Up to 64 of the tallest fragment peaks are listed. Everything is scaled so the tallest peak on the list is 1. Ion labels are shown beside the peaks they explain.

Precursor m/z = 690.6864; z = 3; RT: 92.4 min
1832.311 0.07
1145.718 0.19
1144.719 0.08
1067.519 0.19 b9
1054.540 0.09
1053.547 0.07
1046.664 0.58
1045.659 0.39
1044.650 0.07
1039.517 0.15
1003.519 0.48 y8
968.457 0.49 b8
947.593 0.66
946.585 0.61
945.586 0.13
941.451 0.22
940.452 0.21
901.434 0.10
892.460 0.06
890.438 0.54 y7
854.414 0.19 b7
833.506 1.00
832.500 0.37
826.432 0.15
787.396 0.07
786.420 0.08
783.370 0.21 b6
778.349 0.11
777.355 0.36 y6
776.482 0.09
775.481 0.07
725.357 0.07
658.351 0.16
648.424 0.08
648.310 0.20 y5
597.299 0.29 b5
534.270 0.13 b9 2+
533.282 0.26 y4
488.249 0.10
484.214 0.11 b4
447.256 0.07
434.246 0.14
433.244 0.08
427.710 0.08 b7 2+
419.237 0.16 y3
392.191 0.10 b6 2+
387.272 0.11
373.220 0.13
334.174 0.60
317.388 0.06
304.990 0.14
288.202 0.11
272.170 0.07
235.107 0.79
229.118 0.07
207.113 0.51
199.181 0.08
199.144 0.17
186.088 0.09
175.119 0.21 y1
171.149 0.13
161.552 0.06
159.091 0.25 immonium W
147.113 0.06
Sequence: RDPDLWANVLLEDNPFR
Reliability: 99%
Not ruled out: nothing close
PTMs: none
Precursor mass error: +2.1 ppm
Precursor neutral mass: 2069.037 Da
Stretches of unproven order: R1-D4, P15-F16

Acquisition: Protease for the digest: trypsin. MS2 spectra: HCD, acquired on Q Exactive HF-X.